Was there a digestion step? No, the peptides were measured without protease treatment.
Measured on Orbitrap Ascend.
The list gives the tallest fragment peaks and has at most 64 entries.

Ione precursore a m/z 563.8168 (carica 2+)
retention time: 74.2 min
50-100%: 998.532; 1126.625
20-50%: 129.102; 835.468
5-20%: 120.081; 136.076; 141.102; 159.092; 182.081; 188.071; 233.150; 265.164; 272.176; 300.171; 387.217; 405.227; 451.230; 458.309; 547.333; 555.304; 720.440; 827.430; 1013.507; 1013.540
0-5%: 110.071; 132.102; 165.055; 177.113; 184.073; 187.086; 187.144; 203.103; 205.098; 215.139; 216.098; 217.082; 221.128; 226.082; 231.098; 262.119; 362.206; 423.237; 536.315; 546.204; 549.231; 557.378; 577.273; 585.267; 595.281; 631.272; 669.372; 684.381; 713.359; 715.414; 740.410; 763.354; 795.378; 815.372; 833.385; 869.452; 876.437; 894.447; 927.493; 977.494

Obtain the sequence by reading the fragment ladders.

The precursor m/z of 563.8168 at charge 2+ translates to a neutral mass of 1125.619 Da.

y ladder, read from the C-terminal end, beginning with water plus a proton (19.018):
y1 132.102: +113.084 = L/I
y(n) 458.309: +326.207 = unidentified residues
y(n) 557.378: +99.069 = V
y(n) 720.440: +163.062 = Y
y(n) 835.468: +115.028 = D
y(n) 998.532: +163.064 = Y
MH+ - last y ion: 128.09 = K

Reading, N- to C-terminus: KYDYV[326.207]L (unresolved stretches are given as masses). L stands for leucine or isoleucine, which have the same mass.

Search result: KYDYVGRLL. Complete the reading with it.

326.207 Da is GRL, whose residues add up to 326.207.
Whole peptide: calculated 1125.618 Da, measured 1125.619.

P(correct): 0.99
Matched peaks:
132.10	y1
458.31	y4
557.38	y5
720.44	y6
835.47	y7
998.53	y8
555.30	precursor-NH3++
1126.63	precursor
136.08	imm. Y